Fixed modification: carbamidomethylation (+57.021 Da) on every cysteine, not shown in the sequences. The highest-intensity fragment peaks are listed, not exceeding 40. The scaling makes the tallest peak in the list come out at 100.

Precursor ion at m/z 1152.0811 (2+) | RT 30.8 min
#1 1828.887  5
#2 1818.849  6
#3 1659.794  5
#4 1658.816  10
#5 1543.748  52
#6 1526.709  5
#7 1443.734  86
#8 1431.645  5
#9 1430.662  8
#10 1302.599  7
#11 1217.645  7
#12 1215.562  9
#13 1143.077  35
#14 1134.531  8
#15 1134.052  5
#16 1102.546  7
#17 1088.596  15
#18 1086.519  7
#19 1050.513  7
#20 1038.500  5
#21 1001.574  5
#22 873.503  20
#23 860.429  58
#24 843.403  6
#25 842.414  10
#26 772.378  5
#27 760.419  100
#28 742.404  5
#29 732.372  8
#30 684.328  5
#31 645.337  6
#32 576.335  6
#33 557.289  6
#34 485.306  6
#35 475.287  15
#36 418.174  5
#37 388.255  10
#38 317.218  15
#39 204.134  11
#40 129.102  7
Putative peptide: VKSGLCSQPEESQLPSTSALGK [99%]
PTMs: only the fixed ones
Molecular formula: C96H163N27O36S
Calculated mass: 2302.1475 Da
Observed mass: 2302.148 Da
Assignments:
129.10	y1-H2O
204.13	y2
317.22	y3
388.26	y4
418.17	int(SGLC)
475.29	y5
485.31	b5
557.29	int(PSTSAL)
576.34	y6
645.34	b6
732.37	b7
742.40	y8-H2O
760.42	y8
772.38	b14(2+)
842.41	b8-H2O
843.40	b8-NH3
860.43	b8
873.50	y9
1001.57	y10
1038.50	y20(2+)
1050.51	b20(2+)
1086.52	b10
1088.60	y11
1102.55	y21(2+)
1143.08	p-H2O(2+)
1215.56	b11
1217.65	y12
1302.60	b12
1430.66	b13
1443.73	y14
1526.71	b14-NH3
1543.75	b14
1658.82	y16
1818.85	y17
1828.89	b17

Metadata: Recorded for this sample: run type: standard. The peptide ions were fragmented by HCD. The sample consists of synthetic peptides.